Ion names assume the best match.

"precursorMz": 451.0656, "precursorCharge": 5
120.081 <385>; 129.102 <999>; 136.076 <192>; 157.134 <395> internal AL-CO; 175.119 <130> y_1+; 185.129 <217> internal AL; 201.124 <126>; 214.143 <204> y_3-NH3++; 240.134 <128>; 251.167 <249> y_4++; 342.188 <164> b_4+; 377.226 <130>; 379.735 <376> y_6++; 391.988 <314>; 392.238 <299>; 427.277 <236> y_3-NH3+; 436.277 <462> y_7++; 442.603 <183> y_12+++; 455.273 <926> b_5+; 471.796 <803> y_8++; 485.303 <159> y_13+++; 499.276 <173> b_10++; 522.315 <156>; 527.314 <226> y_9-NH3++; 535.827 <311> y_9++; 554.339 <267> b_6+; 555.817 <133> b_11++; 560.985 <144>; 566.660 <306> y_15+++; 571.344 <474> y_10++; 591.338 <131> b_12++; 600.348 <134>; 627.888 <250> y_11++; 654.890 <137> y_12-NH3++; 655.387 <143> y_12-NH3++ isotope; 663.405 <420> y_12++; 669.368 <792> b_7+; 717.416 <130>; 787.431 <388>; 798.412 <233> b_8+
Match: ARGGLVDEKALAQALKEGRIR [very high, 99%]
Modifications: none; Error: -0.2 ppm; Matched intensity: 71%; Backbone bonds with an ion: 14 of 20; Precursor neutral mass: 2250.292 Da; Order not shown by the fragments: A1-G4, K16-E17, G18-I20

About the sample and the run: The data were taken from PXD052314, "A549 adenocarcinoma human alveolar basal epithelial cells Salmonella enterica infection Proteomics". Species in the dataset: Escherichia coli and Homo sapiens. Recorded for this sample: strain: A549; material: cells. The peptides under study were measured in the absence of a protease digestion step. Run on Orbitrap Exploris 480, fragmented with HCD.